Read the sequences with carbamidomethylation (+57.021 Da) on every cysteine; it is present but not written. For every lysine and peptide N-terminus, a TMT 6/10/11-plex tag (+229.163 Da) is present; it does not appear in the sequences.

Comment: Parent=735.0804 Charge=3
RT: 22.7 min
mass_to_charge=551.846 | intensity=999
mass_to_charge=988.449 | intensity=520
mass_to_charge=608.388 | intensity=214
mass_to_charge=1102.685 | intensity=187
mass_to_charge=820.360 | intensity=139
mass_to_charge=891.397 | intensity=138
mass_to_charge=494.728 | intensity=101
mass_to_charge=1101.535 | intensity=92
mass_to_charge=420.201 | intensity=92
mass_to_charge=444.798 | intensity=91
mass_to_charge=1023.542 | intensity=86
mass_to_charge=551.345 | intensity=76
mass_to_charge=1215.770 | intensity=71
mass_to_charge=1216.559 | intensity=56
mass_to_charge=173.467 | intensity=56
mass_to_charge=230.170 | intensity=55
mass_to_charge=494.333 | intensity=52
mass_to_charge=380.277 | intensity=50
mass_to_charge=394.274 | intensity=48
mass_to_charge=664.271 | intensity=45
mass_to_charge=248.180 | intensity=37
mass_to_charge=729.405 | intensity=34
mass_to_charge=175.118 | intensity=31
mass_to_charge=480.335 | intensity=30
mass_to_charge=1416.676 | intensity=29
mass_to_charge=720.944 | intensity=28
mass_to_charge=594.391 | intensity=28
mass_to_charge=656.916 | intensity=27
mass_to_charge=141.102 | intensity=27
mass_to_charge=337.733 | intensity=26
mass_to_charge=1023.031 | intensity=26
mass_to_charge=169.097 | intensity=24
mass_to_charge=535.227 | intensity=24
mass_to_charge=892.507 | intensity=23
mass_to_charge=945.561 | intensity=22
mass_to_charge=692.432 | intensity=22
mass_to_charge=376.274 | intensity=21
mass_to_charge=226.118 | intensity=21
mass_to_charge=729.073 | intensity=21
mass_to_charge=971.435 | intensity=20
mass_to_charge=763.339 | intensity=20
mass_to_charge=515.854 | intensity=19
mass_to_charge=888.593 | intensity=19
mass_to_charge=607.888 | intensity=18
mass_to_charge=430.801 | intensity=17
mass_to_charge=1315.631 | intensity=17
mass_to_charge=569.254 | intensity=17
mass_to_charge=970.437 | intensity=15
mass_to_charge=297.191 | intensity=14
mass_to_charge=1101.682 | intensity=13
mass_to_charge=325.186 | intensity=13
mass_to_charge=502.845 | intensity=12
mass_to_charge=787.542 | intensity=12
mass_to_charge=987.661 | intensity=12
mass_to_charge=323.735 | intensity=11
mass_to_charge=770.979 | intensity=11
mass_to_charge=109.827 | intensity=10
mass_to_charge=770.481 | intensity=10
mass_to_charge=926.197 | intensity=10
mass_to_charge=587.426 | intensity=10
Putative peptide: KSITVDIPAGVEDNMR, probability 0.90
Modifications: only the fixed ones | Molecular formula: C89[13C]8H165N23[15N]2O30S | Mass error: +5.0 ppm | Matched intensity: 85% | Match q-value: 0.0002 | From protein: DnaJ homolog 1, mitochondrial (CTHT_0030270, G0S3Q7) | Position in protein: 272-287 | Precursor neutral mass: 2202.219 Da | Order not shown by the fragments: N14-M15
Matched peaks: int(PA-CO) 141.102, int(PA) 169.097, y1 175.118, int(PAG) 226.118, whole tag 230.170, int(PAGV) 325.186, b2^2 337.733, b3^2 394.274, y3 420.201, b4^2 444.798, b5^2 494.333, y9^2 494.728, y4 535.227, b6^2 551.846, int(PAGVED) 569.254, b1 587.426, b7^2 608.388, b8^2 656.916, y5 664.271, b9^2 692.432, b10^2 720.944, p-H2O^3 729.073, p-NH3^3 729.405, y6 763.339, b11^2 770.481, b11^2+i 770.979, b3 787.542, y7 820.360, b4 888.593, y8 891.397, b13^2 892.507, y9-H2O 970.437, b5 987.661, y9 988.449, y10 1101.535, b6 1102.685, b7 1215.770, y11 1216.559, y12 1315.631, y13 1416.676

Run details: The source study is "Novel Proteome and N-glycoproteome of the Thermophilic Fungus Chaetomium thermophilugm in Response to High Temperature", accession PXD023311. The origin of the sample is Thermochaetoides thermophila. Recorded for this sample: strain: CGMCC 3.17990; material: mycelium; medium: CCM medium; time: 3 days growth; temperature: 30, 50 and 55 °C mixed in one TMT set; fraction: 3. The enzyme used for digestion was trypsin. How were the spectra acquired? On Q Exactive Plus, using HCD.